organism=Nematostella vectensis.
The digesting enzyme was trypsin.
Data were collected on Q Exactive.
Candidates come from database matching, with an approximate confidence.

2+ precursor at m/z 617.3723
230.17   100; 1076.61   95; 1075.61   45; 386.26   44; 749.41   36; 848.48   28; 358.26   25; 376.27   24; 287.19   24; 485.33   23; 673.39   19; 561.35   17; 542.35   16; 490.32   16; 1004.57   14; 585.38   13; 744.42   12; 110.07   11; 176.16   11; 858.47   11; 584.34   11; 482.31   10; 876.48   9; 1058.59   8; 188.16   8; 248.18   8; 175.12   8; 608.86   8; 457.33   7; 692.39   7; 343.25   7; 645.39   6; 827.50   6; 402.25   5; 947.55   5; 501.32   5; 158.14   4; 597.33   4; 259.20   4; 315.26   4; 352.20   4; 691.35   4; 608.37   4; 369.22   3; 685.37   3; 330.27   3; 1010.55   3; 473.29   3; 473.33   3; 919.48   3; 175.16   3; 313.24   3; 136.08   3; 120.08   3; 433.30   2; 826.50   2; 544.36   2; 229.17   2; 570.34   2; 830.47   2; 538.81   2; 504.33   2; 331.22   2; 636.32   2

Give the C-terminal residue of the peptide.
Lysine [K].

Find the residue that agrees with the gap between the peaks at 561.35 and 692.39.
With a residue mass of 131.04, methionine (M) matches the gap of 131.04.

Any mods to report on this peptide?
Yes (a TMT 6/10/11-plex tag on the N-terminus and a TMT 6/10/11-plex tag on K8).

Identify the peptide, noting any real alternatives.
(tmt)-GVVGMANK(tmt)
Confidence: very strong, 99%

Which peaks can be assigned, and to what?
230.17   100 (cleaved tag); 1076.61   95 (?); 1075.61   45 (?); 386.26   44 (b2); 749.41   36 (y5); 848.48   28 (y6); 358.26   25 (a2); 376.27   24 (y1); 287.19   24 (b1); 485.33   23 (b3); 673.39   19 (b5); 561.35   17 (y3); 542.35   16 (b4); 490.32   16 (y2); 1004.57   14 (?); 585.38   13 (?); 744.42   12 (b6); 110.07   11 (?); 176.16   11 (?); 858.47   11 (b7); 584.34   11 (?); 482.31   10 (?); 876.48   9 (?); 1058.59   8 (?); 188.16   8 (?); 248.18   8 (?); 175.12   8 (?); 608.86   8 (precursor-17(2+)); 457.33   7 (a3); 692.39   7 (y4); 343.25   7 (?); 645.39   6 (a5); 827.50   6 (?); 402.25   5 (?); 947.55   5 (y7); 501.32   5 (?); 158.14   4 (?); 597.33   4 (?); 259.20   4 (a1); 315.26   4 (?); 352.20   4 (?); 691.35   4 (?); 608.37   4 (precursor-18(2+)); 369.22   3 (?); 685.37   3 (?); 330.27   3 (?); 1010.55   3 (?); 473.29   3 (y2-17); 473.33   3 (?); 919.48   3 (?); 175.16   3 (?); 313.24   3 (?); 136.08   3 (?); 120.08   3 (?); 433.30   2 (?); 826.50   2 (?); 544.36   2 (?); 229.17   2 (?); 570.34   2 (?); 830.47   2 (a7); 538.81   2 (?); 504.33   2 (?); 331.22   2 (?); 636.32   2 (?)

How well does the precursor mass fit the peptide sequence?
The calculated m/z is 617.3731, so the error is -1.3 ppm.

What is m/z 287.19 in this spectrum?
That's b1 at m/z 287.19, in other words the first residue (G), charge 1+.

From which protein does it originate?
Peptidyl-prolyl cis-trans isomerase (NEMVEDRAFT_v1g166626, A7S5B9), residues 225 to 232.

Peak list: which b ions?
b1, b2, b3, b4, b5, b6 and b7.